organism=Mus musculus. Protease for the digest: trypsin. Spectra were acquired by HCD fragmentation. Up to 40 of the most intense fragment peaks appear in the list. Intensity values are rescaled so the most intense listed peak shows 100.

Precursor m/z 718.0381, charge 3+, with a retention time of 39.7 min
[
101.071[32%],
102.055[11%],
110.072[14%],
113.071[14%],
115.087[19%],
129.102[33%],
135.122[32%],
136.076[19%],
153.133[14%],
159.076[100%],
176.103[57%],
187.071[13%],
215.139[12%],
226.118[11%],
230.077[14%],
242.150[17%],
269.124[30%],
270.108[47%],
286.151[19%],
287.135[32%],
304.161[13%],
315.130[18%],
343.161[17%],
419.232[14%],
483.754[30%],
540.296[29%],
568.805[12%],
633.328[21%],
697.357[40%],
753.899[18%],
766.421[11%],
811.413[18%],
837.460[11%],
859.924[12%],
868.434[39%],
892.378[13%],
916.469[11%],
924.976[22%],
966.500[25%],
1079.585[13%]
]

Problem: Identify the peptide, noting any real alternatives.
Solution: KKHADSVAELGEQIDNLQR(cit)
Estimated confidence: probable
Alternatives: none in contention

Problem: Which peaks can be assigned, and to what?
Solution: y1-NH3 159.076, y1 176.103, b13^2 697.357, b16^2 868.434, b2^2 129.102, y2-NH3 287.135, Imm-Q 101.071, b9^2 483.754, b10^2 540.296, b9 966.500, b17^2 924.976, b12^2 633.328, y2-H2O 286.151, b15^2 811.413, internal GEQ 315.130, b14^2 753.899, internal QI 242.150, internal IDN 343.161, b8^2 419.232, internal DN 230.077, Imm-H 110.072, internal AD 187.071, b10 1079.585, y2 304.161, b16-NH3^2 859.924, b11^2 568.805, b8 837.460, b7 766.421, Imm-E 102.055, b17-NH3^2 916.469

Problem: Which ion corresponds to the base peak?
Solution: m/z 159.076 represents y1-NH3, namely the last residue (R), charge 1+ after loss of ammonia.

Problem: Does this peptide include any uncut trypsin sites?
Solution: 2 in total, after K1 and K2.

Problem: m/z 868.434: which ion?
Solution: m/z 868.434 = b16^2; the first 16 residues (KKHADSVAELGEQIDN), charge 2+.

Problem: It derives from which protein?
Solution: Myosin-2 (Myh2, G3UW82), residues 1201 to 1219; it is shared, with other genes numbering 5.